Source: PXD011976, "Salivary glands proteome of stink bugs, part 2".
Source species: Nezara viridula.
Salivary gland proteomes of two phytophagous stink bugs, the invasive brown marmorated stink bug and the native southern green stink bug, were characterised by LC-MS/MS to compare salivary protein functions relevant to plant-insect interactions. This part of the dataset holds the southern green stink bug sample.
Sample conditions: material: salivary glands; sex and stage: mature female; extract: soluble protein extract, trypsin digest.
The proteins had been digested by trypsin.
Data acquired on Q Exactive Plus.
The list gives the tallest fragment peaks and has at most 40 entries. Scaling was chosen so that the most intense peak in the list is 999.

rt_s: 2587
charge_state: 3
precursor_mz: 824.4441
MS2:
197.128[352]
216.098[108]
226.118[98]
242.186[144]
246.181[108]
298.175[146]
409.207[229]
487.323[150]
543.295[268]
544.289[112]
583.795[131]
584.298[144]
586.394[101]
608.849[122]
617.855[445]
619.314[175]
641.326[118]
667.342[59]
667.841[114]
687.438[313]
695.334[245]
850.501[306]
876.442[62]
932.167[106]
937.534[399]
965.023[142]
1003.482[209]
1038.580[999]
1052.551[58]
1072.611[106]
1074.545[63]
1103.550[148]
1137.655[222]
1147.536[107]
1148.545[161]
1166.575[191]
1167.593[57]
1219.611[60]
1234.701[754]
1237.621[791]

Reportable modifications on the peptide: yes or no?
Nope.

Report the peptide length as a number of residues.
Its length is 23 residues.

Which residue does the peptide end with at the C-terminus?
It is lysine (K).

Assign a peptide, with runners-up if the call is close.
* LKWDPPVDTGGAPVTSYTVQIVK (confidence 0.99)

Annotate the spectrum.
internal-PV at 197.13, internal-TGG at 216.10, internal-GAP at 226.12, b2 at 242.19, y2 at 246.18, internal-PVT at 298.18, internal-DPPV at 409.21, y4 at 487.32, b4 at 543.30, b11++ at 583.80, b11++ isotope at 584.30, y5 at 586.39, y11-H2O++ at 608.85, y11++ at 617.86, b12++ at 619.31, b13++ at 667.84, y6 at 687.44, y7 at 850.50, y8 at 937.53, y19++ at 965.02, y9 at 1038.58, y10 at 1137.66, b11 at 1166.58, b12-H2O at 1219.61, y11 at 1234.70, b12 at 1237.62

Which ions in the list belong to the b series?
b2, b4, b11, b12 and b13.

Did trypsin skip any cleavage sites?
1, C-terminal to K2.